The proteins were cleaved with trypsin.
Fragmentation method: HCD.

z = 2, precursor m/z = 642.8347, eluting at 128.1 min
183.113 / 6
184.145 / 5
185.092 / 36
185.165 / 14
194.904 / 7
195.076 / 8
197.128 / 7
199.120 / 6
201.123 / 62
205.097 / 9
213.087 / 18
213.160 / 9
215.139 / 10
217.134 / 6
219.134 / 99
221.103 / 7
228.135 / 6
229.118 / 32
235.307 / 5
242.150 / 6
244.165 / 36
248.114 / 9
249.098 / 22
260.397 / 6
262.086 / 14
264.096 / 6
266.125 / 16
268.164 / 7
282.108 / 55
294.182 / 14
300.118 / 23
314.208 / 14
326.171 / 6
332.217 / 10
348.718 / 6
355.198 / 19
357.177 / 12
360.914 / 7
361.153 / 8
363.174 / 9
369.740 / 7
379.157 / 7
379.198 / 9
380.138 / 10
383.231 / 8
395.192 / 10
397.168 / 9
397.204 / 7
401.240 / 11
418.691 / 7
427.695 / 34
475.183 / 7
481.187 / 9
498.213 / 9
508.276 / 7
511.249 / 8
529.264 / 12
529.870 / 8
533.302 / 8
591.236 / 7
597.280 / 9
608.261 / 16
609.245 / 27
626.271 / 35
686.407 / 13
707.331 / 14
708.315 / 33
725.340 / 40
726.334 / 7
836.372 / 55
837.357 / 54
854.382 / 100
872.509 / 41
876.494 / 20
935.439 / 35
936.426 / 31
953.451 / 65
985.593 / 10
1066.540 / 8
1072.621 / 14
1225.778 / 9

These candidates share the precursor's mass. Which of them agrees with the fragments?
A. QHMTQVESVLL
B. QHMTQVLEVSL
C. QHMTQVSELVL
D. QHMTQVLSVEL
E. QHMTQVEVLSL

E
Ion types: b and y; matched: 8 for A, 8 for B, 6 for C, 6 for D and 12 for E.

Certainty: 99%
Peak identities: 185.165: internal-VL-CO, 201.123: y2-H2O, 213.160: internal-VL, 219.134: y2, 228.135: internal-QV, 229.118: internal-VE, 248.114: b2-H2O, 249.098: b2-NH3, 266.125: b2, 314.208: y3-H2O, 332.217: y3, 357.177: internal-QVE, 361.153: internal-MTQ, 363.174: b6 2+, 379.157: b3-H2O, 380.138: b3-NH3, 397.168: b3, 418.691: b7-H2O 2+, 427.695: b7 2+, 481.187: b4-NH3, 498.213: b4, 608.261: b5-H2O, 609.245: b5-NH3, 626.271: b5, 707.331: b6-H2O, 708.315: b6-NH3, 725.340: b6, 836.372: b7-H2O, 837.357: b7-NH3, 854.382: b7, 935.439: b8-H2O, 936.426: b8-NH3, 953.451: b8, 1066.540: b9